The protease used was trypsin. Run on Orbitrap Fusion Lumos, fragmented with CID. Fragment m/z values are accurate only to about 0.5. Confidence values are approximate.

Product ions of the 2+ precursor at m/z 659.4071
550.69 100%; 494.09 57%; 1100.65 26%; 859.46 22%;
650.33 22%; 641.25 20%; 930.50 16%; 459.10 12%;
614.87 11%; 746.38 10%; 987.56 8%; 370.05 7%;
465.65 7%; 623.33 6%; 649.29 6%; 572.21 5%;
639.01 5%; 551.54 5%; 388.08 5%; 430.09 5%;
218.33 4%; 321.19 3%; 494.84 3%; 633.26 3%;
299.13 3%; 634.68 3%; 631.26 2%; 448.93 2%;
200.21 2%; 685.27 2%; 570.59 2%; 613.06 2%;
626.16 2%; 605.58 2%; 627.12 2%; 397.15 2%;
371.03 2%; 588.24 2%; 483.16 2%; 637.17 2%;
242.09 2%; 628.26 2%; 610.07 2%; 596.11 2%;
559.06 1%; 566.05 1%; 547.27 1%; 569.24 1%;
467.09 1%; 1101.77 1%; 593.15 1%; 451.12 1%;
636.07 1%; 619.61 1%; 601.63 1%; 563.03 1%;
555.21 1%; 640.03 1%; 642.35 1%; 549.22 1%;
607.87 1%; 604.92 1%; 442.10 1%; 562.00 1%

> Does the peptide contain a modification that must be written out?
Yes, list a TMTpro tag on the N-terminus.

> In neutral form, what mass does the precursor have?
1316.800 Da, found by subtracting 1.00728 from the m/z and multiplying the difference by 2.

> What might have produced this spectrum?
(tmtpro)-NTLLIAGLQA
Confidence: 0.99
Competing matches: none close

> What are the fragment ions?
y4-18 370.05, y4-18 isotope 371.03, y4 388.08, y5 459.10, y6 572.21, b3 633.26, parent-18^2+ 650.33, y7 685.27, b4 746.38, b5 859.46, b6 930.50, b7 987.56, b8 1100.65, b8 isotope 1101.77

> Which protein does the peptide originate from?
Dolichyl-diphosphooligosaccharide--protein glycosyltransferase 48 kDa subunit (DDOST, P39656), residues 240 to 249.

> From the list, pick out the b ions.
b3, b4, b5, b6, b7 and b8.